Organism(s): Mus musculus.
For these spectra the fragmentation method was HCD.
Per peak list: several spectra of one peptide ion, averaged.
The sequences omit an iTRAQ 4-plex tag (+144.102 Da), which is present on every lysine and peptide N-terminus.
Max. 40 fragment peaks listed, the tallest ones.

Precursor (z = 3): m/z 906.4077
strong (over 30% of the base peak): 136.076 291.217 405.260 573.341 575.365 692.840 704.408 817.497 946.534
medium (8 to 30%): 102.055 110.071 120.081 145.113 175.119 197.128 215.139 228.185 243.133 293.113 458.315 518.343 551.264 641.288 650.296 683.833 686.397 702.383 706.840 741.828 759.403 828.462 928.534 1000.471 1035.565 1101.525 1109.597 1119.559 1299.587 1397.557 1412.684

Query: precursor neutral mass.
Taking the proton mass 1.00728 off the m/z and then multiplying by 3 gives 2716.201 Da.

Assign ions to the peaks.
y1+ = 291.217; y2+ = 405.260; y3+ = 518.343; y4+ = 575.365; y5+ = 704.408; y6+ = 817.497; y7+ = 946.534; y8+ = 1109.597; b3+ = 458.315; b4+ = 573.341; b5+ = 702.383; b6+ = 759.403; y5-H2O+ = 686.397; y7-H2O+ = 928.534; b9-H3PO4+ = 1000.471; b10-H3PO4+ = 1101.525; b12-H3PO4+ = 1397.557; internal EI-CO = 215.139; internal EI = 243.133; internal YE = 293.113; imm(E) = 102.055; imm(Y) = 136.076; cleaved tag = 145.113

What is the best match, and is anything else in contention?
LSLDEGGS[+79.9663]DTES[+79.9663]LYEIEGLNK
Est. probability: 85%
Close rivals: LSLDEGGSDT[+79.9663]ES[+79.9663]LYEIEGLNK (10%)

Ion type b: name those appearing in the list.
b3, b4, b5 and b6.